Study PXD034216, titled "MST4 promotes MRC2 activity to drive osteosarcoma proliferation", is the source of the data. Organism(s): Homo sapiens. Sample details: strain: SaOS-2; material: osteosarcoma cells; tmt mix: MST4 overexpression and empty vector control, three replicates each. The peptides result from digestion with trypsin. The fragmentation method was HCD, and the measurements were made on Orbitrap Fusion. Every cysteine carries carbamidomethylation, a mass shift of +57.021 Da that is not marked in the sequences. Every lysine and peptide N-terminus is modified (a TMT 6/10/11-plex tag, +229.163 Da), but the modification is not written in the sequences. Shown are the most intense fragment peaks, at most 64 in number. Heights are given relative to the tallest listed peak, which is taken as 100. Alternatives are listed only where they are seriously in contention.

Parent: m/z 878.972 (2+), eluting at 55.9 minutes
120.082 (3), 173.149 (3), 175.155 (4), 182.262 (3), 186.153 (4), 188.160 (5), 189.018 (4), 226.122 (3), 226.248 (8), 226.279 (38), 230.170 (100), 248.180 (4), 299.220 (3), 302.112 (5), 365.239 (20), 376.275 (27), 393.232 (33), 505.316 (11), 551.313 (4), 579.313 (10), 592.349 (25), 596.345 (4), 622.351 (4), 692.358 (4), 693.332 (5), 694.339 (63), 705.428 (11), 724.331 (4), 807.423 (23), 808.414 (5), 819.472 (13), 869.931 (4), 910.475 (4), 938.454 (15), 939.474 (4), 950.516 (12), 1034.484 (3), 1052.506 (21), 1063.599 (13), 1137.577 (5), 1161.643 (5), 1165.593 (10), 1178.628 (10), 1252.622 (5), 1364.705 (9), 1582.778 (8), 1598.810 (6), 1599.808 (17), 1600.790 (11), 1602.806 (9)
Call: YWDLMNLSEK
Chance of being right: 99%
Could also be: -
PTMs: only the fixed ones
Elemental formula: C75[13C]8H127N15[15N]2O22S
Intensity explained: 71%
Bonds covered: 9 of 9
Source protein: GTP-binding protein 4 (GTPBP4, Q9BZE4)
Location: 416-425
Order not shown by the fragments: none
What each peak is: whole tag (230.170), WD internal (302.112), a1 (365.239), y1 (376.275), b1 (393.232), y2 (505.316), a2 (551.313), b2 (579.313), y3 (592.349), b3 (694.339), y4 (705.428), b4 (807.423), y5 (819.472), b5 (938.454), y6 (950.516), b6 (1052.506), y7 (1063.599), b7 (1165.593), y8 (1178.628), b8 (1252.622), y9 (1364.705)